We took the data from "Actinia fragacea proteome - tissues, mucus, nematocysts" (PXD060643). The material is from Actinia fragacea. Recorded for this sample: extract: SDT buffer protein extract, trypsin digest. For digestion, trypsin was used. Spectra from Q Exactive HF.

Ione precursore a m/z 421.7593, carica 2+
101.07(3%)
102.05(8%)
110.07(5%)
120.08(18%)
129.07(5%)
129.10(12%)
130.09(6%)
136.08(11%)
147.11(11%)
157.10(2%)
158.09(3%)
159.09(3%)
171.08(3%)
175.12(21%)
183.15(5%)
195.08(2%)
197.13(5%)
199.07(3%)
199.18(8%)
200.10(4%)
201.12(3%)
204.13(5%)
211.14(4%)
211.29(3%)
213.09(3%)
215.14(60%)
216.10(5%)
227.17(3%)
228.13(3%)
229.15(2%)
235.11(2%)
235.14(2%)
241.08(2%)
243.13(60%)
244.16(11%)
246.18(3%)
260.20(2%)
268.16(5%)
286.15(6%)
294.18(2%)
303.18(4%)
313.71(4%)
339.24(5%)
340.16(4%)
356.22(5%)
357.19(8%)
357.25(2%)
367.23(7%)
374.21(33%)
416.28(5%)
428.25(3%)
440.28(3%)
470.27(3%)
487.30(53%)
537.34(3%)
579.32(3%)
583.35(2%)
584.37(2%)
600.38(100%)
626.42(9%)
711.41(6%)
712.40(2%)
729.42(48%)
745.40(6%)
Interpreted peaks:
175.12	y1
303.18	y2
374.21	y3
487.30	y4
600.38	y5
729.42	y6
243.13	b2
356.22	b3
158.09	y1-NH3
286.15	y2-NH3
357.19	y3-NH3
470.27	y4-NH3
583.35	y5-NH3
711.41	y6-H2O
215.14	a2
199.18	internal-II-CO
200.10	internal-AQ
227.17	internal-II
101.07	imm Q
102.05	imm E
Best match: IEIIAQR
P(correct): 99%
Could also be: n/a
Chemical formula: C37H67N11O11; Calculated mass: 841.5022 Da; Precursor error: +2.2 ppm; Bond coverage: 6 of 6; Protein: Annexin (LOC116308481, A0A6P8JAL5); Location: 251-257; Observed mass: 841.504 Da; Peptide ends: one end was not made by the enzyme; Order not fixed by the main ion series: none